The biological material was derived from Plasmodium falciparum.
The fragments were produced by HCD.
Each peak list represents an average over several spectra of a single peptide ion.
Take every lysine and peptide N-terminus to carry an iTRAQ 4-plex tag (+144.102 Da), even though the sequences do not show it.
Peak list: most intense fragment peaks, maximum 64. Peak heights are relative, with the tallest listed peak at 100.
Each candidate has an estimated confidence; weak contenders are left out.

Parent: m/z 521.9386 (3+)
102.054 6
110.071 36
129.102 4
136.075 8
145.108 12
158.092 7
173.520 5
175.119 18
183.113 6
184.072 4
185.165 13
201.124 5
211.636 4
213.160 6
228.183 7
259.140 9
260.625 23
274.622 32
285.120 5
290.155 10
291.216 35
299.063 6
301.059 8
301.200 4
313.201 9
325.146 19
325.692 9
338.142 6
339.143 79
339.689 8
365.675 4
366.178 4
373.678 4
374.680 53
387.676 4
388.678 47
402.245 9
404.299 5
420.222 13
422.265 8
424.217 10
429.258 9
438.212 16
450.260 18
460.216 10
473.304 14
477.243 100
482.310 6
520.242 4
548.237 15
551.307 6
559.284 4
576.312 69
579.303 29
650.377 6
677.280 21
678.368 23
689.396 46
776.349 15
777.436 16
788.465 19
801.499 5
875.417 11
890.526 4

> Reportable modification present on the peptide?
Yes, the peptide bears phosphorylation on S1.

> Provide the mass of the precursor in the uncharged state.
1562.794 Da. Working: subtract the proton mass 1.00728 from the m/z, then multiply by 3.

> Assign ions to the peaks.
y1 175.119
y4 420.222
y5 477.243
y6 576.312
y7 689.396
y8 788.465
b3 548.237
b3^2+ 274.622
b4 677.280
b4^2+ 339.143
b5 776.349
b5^2+ 388.678
b6 875.417
b6^2+ 438.212
y1-17 158.092
y2-17 259.140
y5-17 460.216
y6-17 559.284
b2-98 313.201
b3-98 450.260
b4-98 579.303
b4-98^2+ 290.155
b5-98 678.368
b5-98^2+ 339.689
b6-98 777.436
b7-98 890.526
a3 520.242
internal VL-28 185.165
internal VL 213.160
internal VHE 366.178
imm(E) 102.054
imm(H) 110.071
whole tag 145.108

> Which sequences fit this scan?
- S[Phospho]VHEVVLVGGSTR (firm, 99%)